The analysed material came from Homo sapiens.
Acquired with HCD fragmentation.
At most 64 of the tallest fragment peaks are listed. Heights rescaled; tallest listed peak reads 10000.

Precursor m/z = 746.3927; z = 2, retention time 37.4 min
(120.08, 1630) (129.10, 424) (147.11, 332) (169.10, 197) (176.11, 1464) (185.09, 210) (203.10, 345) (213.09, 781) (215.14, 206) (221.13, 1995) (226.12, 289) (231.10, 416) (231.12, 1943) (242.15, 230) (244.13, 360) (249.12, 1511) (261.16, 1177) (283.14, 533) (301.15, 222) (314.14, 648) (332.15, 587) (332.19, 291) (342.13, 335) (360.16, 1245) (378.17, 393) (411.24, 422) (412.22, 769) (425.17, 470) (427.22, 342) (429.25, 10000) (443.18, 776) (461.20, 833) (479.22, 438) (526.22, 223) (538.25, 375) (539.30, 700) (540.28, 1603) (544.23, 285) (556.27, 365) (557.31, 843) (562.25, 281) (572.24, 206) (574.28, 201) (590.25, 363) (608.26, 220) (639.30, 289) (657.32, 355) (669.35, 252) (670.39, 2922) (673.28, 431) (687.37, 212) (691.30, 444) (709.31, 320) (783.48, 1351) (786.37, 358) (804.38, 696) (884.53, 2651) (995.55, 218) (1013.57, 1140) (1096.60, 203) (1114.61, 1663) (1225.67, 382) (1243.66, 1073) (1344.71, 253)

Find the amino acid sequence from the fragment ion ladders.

Converting the precursor at m/z 746.3927 (2+) to neutral mass gives 1490.771 Da.

Starting from water plus a proton (19.018), the y series reads from the C-terminus:
y1 147.11: +128.09 = K
y2 261.16: +114.05 = N
y3 332.19: +71.03 = A
y4 429.25: +97.06 = P
y5 557.31: +128.06 = Q
y6 670.39: +113.08 = L/I
y7 783.48: +113.09 = L/I
y8 884.53: +101.05 = T
y9 1013.57: +129.04 = E
y10 1114.61: +101.04 = T
y11 1243.66: +129.05 = E
y12 1344.71: +101.05 = T
From the final y ion to the whole peptide (MH+): 147.07 = F

In the b series, reading runs from the N-terminus and begins at a proton (1.007):
b2 249.12: +248.11 = a mass that would fit F + T
b3 378.17: +129.05 = E
b4 479.22: +101.05 = T
b5 608.26: +129.04 = E
b6 709.31: +101.05 = T

The sequence assigned to this spectrum is FTETETILQPANK, and its computed mass is 1490.762 Da. The ladders do not distinguish L from I.

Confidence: 99%
Fragment matches: 120.08 is imm F, 129.10 is y1-H2O, 147.11 is y1, 169.10 is internal PA, 203.10 is internal TE-CO, 213.09 is internal TE-H2O, 215.14 is internal TI, 221.13 is a2, 226.12 is internal QP, 231.10 is internal TE, 231.12 is b2-H2O, 242.15 is internal LQ, 244.13 is y2-NH3, 249.12 is b2, 261.16 is y2, 283.14 is internal PAN, 314.14 is internal TET-H2O, 332.15 is internal TET, 332.19 is y3, 360.16 is b3-H2O, 378.17 is b3, 411.24 is y4-H2O, 412.22 is y4-NH3, 429.25 is y4, 461.20 is b4-H2O, 479.22 is b4, 540.28 is y5-NH3, 557.31 is y5, 590.25 is b5-H2O, 608.26 is b5, 670.39 is y6, 691.30 is b6-H2O, 709.31 is b6, 783.48 is y7, 804.38 is b7-H2O, 884.53 is y8, 995.55 is y9-H2O, 1013.57 is y9, 1096.60 is y10-H2O, 1114.61 is y10, 1243.66 is y11, 1344.71 is y12